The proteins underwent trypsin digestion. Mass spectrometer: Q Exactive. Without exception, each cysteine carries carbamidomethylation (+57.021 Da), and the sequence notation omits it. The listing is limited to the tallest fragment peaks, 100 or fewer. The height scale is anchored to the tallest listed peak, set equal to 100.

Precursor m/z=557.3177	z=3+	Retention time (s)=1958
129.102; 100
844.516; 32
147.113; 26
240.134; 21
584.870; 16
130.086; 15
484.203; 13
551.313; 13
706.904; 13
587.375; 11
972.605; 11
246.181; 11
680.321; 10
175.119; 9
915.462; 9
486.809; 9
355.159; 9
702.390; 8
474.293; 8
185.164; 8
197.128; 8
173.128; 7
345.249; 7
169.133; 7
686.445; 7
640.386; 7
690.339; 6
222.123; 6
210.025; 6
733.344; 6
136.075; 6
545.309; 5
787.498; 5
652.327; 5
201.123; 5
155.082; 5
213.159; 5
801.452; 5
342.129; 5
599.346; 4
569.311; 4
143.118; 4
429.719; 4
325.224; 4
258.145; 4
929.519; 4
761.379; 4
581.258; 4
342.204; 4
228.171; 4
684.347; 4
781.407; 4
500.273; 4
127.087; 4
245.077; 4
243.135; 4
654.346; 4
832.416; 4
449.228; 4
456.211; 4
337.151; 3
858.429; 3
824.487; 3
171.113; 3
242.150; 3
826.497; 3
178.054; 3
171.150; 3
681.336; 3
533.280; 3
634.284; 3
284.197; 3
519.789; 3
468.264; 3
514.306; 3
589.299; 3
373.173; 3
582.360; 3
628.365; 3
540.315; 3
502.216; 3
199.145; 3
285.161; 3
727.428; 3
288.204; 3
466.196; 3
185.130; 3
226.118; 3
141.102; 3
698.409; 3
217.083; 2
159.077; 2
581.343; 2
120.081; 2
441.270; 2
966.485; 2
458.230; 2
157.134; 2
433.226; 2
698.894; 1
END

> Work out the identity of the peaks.
147.113	y1 +K
246.181	y2 +V
345.249	y3 +V
173.128	y3^2
474.293	y4 +E
587.375	y5 +I
686.445	y6 +V
787.498	y7 +T
844.516	y8 +G
972.605	y9 +K
486.809	y9^2
584.870	y11^2 +PV
706.904	y13^2 +DE
514.306	y14^3 +K
258.145	b2 +EK
373.173	b3 +D
502.216	b4 +E
129.102	y1-H2O
130.086	y1-NH3
228.171	y2-H2O
826.497	y8-H2O
640.386	y12-H2O^2
240.134	b2-H2O
355.159	b3-H2O
484.203	b4-H2O
581.258	b5-H2O
680.321	b6-H2O
433.226	b8-H2O^2
966.485	b9-H2O
533.280	b10-H2O^2
654.346	b12-H2O^2
551.313	prec-H2O^3
159.077	internal GT
169.133	internal PV-CO
171.150	internal VV-CO
185.164	internal VI-CO
197.128	internal PV
199.145	internal VV
201.123	internal TV
213.159	internal VI
217.083	internal DE-CO
243.135	internal IE
245.077	internal DE
325.224	internal PVK
342.129	internal DEP
342.204	internal VIE
441.270	internal VIEV
582.360	internal PVKGTV

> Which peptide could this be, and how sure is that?
1. EKDEPVKGTVIEVVK	confident
Likely interfering peptide: VALVVESGDAR (2+, m/z 558.31): b2 171.113, y1 175.119, b3 284.197, y6 634.284, b7 698.409, y7 733.344, y8 832.416